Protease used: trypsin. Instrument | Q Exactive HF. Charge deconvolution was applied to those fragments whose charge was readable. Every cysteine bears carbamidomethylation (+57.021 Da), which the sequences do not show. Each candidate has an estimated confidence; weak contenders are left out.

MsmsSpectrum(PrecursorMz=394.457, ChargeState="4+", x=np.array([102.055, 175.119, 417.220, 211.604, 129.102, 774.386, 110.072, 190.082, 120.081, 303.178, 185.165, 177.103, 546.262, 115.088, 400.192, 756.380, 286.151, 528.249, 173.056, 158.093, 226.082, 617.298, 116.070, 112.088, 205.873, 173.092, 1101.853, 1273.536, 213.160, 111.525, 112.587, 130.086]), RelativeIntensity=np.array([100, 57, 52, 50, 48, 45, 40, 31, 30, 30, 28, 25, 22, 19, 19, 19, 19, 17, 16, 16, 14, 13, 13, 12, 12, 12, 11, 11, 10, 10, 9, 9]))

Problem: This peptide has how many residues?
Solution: The peptide is 14 residues long.

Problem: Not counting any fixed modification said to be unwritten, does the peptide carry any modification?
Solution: The answer is no.

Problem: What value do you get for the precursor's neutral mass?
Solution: Taking the proton mass 1.00728 off the m/z and then multiplying by 4 gives 1573.799 Da.

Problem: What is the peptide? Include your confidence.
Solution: VLHHADTLAAENQR, 99%

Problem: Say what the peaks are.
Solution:
mz,ion
102.055,immonium E
110.072,immonium H
112.088,immonium R-NH3
158.093,y1-NH3+
175.119,y1+
185.165,a2+
213.160,b2+
286.151,y2-NH3+
303.178,y2+
400.192,y3-NH3+
417.220,y3+
528.249,y4-H2O+
546.262,y4+
617.298,y5+
756.380,b7-H2O+
774.386,b7+

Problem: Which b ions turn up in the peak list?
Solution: b2 and b7.

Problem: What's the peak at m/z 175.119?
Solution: The m/z 175.119 peak is y1+, meaning the last residue (R), charge 1+.

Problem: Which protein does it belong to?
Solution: ATPase (H16_A2973, Q0K7H2), residues 15 to 28.